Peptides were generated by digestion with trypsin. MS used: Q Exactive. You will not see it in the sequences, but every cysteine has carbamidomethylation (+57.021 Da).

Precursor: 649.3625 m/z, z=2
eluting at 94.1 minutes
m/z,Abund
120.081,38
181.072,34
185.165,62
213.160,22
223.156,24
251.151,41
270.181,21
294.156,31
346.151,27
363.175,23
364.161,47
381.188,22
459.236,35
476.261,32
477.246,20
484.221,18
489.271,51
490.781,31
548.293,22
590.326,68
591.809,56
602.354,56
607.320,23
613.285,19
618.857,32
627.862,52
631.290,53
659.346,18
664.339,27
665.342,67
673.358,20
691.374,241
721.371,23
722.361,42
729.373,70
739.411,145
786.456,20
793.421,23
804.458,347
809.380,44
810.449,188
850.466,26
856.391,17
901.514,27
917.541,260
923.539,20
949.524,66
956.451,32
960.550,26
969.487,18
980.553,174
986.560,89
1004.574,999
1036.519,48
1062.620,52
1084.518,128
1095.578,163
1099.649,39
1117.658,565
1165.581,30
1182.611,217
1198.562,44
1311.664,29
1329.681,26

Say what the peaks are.
- y5+, 590.326
- y6+, 691.374
- y7+, 804.458
- y8+, 917.541
- y9+, 1004.574
- y10+, 1117.658
- b1+, 181.072
- b2+, 294.156
- b3+, 381.188
- y6-H2O+, 673.358
- y9-H2O+, 986.560
- y10-H2O+, 1099.649
- b3-H2O+, 363.175
- b4-H2O+, 476.261

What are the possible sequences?
[+43.0058]-HLSLLTTLSNR (confidence 0.90)

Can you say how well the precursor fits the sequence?
The deviation from the calculated m/z of 649.3648 is -3.5 ppm.